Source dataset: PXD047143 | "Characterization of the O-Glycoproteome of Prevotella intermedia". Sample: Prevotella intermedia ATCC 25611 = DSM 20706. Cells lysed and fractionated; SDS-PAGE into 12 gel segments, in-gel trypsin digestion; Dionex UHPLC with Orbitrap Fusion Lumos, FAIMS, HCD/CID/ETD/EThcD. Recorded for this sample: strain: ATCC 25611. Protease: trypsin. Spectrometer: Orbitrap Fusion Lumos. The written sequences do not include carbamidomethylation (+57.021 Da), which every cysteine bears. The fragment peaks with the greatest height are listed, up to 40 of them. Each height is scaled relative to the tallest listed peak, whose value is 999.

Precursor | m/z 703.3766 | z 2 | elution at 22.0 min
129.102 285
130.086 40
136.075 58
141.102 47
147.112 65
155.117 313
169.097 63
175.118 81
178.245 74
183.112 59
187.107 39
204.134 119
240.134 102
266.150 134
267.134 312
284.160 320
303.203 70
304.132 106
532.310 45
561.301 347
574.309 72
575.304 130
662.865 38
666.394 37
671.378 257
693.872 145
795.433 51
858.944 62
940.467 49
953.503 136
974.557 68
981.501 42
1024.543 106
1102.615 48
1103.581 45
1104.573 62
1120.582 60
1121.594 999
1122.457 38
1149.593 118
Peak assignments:
147.112,y1 +K
204.134,y2 +G
303.203,y3 +V
532.310,y5 +TQ
974.557,y9
1102.615,y10 +Q
304.132,b3 +M(+15.99)GV
129.102,y1-H2O
130.086,y1-NH3
187.107,y2-NH3
240.134,b3-CH4SO
671.378,p-CH4SO++
First choice: M(+15.99)GVQSNKITQVGK
Estimated confidence: very likely, 90%
Elemental formula: C58H104N18O20S
Calculated monoisotopic mass: 1404.7395 Da
Explained intensity: 24%
Observed mass: 1404.739 Da